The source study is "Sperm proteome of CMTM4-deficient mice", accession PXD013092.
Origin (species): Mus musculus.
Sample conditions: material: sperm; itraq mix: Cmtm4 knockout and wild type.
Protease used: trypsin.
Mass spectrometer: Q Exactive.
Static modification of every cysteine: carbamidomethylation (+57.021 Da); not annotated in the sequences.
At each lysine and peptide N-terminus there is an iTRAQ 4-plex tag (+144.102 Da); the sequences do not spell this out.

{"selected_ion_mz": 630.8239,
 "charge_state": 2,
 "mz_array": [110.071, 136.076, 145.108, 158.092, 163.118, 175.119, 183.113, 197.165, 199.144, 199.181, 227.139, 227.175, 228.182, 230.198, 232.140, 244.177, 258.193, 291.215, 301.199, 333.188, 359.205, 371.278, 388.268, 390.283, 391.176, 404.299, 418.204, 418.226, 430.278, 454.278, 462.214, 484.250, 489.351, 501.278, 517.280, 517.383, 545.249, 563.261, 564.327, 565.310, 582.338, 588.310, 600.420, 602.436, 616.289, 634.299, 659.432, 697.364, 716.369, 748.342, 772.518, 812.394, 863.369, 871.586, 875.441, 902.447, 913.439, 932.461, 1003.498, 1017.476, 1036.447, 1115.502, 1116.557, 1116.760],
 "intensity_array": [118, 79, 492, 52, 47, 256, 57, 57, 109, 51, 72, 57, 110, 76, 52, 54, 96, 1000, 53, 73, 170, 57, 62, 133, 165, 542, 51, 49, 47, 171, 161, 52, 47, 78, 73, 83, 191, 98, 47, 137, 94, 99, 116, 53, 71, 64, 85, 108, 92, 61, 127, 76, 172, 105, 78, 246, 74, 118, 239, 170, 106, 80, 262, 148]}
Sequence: VDWQSPAGTR
Confidence: 0.99
Alternatives: nothing close
Precursor error: -3.8 ppm
Share of listed intensity explained: 22%
Organism: Mus musculus
Stretches of unproven order: P6-A7, G8-T9
Peak assignments:
145.11: cleaved tag
175.12: y1
902.45: y8
359.21: b2
1017.48: y9
588.31: y6
716.37: y7
501.28: y5
333.19: y3
244.18: b1
158.09: y1-NH3
484.25: y5-NH3